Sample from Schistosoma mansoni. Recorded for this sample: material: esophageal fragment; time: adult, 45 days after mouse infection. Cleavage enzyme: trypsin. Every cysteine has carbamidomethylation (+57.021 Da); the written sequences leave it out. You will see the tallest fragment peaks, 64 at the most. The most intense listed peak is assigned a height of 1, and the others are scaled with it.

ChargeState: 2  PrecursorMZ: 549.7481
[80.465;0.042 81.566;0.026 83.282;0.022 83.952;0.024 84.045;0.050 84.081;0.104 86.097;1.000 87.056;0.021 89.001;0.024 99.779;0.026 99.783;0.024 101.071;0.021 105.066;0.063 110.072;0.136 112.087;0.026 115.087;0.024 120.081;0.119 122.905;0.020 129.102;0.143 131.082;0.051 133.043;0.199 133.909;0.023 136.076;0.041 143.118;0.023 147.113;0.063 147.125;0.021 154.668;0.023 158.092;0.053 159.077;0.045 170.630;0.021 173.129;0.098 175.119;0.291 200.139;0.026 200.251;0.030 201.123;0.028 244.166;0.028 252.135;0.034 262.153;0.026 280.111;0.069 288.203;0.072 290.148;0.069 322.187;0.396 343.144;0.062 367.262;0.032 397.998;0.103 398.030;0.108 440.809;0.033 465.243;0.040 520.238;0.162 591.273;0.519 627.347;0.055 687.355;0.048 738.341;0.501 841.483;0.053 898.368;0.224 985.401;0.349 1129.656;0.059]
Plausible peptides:
1) ISCFATEDR - 99%
Modifications: only the fixed ones
Calculated monoisotopic mass: 1097.4812 Da
Bond coverage: 7 of 8
Source protein: RING-type domain-containing protein (A0A5K4FFL7)
Location: 234-242
Order not shown by the fragments: T6-E7
Explained peaks: 175.119 [y(1)], 290.148 [y(2)], 520.238 [y(4)], 591.273 [y(5)], 738.341 [y(6)], 898.368 [y(7)], 985.401 [y(8)], 201.123 [b(2)], 158.092 [y(1)-NH3], 343.144 [b(3)-H2O], 173.129 [a(2)], 84.045 [E-H2O immonium], 86.097 [L/I immonium], 112.087 [R-NH3 immonium], 120.081 [F immonium], 133.043 [C(cam) immonium]